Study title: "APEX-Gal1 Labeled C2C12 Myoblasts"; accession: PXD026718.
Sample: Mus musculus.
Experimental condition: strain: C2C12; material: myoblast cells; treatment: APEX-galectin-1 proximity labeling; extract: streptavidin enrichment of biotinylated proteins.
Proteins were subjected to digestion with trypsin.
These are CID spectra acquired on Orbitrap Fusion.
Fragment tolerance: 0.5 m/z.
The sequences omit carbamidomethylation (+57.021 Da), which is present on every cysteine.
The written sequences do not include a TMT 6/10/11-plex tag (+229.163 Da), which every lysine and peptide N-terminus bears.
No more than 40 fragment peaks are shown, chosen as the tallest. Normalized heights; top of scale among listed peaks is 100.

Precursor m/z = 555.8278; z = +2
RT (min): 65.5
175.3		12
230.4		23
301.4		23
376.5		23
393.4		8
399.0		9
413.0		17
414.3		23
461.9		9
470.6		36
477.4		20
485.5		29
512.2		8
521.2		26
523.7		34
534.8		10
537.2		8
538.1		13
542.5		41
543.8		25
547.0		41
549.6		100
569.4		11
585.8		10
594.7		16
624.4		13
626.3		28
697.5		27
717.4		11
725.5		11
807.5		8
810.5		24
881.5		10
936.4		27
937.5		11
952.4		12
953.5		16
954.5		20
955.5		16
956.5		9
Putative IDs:
  ALAGPPAER: secure
Modifications: only the fixed ones | Calculated monoisotopic mass: 1109.6396 Da | Precursor error: +1.3 ppm | Bonds covered: 6 of 8 | Protein match: Latent-transforming growth factor beta-binding protein 1 (Ltbp1, Q8CG19) | Residues: 71-79 | Organism: Mus musculus | Observed mass: 1109.641 Da | Residues whose order the peaks leave open: P5-A7
What each peak is:
y1: 175.3
b1: 301.4
b2: 414.3
b3: 485.5
b4: 542.5
p-H2O++: 547.0
y5: 569.4
y6: 626.3
y7: 697.5
b7: 807.5
y8: 810.5
b8: 936.4
b8 M+1: 937.5